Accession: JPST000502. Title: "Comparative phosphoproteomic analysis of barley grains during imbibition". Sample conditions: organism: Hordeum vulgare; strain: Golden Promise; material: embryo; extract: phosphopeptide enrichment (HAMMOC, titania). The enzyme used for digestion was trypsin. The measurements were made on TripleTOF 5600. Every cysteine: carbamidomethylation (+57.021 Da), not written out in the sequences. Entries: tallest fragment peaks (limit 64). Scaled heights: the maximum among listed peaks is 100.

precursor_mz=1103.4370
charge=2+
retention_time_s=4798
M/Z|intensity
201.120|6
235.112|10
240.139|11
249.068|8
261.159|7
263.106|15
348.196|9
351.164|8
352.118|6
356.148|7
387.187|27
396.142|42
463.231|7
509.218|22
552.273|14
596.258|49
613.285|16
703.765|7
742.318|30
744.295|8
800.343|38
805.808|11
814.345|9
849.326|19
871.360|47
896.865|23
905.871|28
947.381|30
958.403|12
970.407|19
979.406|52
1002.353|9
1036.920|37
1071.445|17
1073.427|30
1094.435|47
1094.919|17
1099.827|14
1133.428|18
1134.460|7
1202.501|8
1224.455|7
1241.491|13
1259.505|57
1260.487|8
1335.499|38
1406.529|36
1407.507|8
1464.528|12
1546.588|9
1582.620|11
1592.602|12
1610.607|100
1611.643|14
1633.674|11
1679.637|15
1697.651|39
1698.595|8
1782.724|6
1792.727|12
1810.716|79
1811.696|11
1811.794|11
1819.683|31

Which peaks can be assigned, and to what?
1610.607: b14
1810.716: b16
1259.505: b11
979.406: b17++
596.258: y5
871.360: b7
1094.435: precursor-H2O++
396.142: y3
1697.651: b15
1335.499: y12
800.343: y7
1036.920: b18++
1406.529: b12
1819.683: y16
1073.427: b9
742.318: b6
947.381: y8
905.871: b16++
387.187: b3
896.865: b16-H2O++
509.218: y4
849.326: b15++
970.407: b17-H2O++
1133.428: y10
1094.919: precursor-NH3++
613.285: b5
1679.637: b15-H2O
1241.491: b11-H2O
958.403: b8
1592.602: b14-H2O
1792.727: b16-H2O
1464.528: y13
240.139: b2-H2O
1582.620: a14
805.808: b14++
249.068: y2
261.159: int(LF)
703.765: b12++
1782.724: a16

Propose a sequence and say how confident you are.
1. KEEPEEESDGEM[+15.9949]GFSLFDD [99%]

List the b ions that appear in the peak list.
b3, b5, b6, b7, b8, b9, b11, b12, b14, b15, b16, b17 and b18.